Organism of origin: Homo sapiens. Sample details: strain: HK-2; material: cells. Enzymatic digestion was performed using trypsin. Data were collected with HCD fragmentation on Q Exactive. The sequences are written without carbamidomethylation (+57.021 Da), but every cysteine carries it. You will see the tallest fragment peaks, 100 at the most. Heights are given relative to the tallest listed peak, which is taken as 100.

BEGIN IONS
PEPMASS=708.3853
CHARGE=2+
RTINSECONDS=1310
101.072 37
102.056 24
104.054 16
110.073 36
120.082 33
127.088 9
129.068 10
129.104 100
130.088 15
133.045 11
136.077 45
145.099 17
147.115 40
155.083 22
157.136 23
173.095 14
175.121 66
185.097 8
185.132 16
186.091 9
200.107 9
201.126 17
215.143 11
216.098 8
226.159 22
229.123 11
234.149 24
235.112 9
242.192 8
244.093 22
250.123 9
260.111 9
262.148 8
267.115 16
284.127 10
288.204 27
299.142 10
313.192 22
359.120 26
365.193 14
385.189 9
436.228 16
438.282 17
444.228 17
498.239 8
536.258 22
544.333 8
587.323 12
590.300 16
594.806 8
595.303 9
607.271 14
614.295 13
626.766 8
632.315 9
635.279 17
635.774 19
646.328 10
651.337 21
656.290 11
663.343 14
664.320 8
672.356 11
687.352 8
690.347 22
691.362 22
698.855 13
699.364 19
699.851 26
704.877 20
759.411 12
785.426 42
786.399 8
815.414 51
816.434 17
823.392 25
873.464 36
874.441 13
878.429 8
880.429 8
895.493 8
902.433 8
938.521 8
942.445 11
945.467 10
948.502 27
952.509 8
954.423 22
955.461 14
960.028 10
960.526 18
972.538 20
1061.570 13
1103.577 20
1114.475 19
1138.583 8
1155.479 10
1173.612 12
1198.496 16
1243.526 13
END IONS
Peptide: IAQMVNSQAANIR - secure, 99%
Mods: none
Chemical formula: C58H102N20O19S
Theoretical neutral mass: 1414.7351 Da
Mass error: +14.8 ppm
Intensity explained: 21%
Identified fragments: y1 at 175.121 | y2 at 288.204 | y5 at 544.333 | y7 at 759.411 | y8 at 873.464 | y9 at 972.538 | y10 at 1103.577 | b2 at 185.132 | b3 at 313.192 | b4 at 444.228 | a2 at 157.136 | p-H2O++ at 699.364 | p-NH3++ at 699.851 | immonium Q at 101.072 | immonium M at 104.054